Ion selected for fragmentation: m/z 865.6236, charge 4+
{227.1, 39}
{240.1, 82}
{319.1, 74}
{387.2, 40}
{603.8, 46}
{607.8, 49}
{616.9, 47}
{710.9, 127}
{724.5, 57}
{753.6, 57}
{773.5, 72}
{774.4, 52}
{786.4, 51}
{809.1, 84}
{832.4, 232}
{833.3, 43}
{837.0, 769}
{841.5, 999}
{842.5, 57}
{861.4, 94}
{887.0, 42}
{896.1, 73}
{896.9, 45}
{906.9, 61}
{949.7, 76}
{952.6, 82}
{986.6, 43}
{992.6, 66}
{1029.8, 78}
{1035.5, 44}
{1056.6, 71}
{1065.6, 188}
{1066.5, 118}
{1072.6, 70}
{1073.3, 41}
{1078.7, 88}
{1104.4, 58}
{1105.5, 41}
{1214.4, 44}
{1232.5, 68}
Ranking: unidentified

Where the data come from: The biological source of the sample is Homo sapiens. Spectra were acquired on Orbitrap Fusion. Low-resolution MS/MS; allow 0.5 m/z on fragment masses.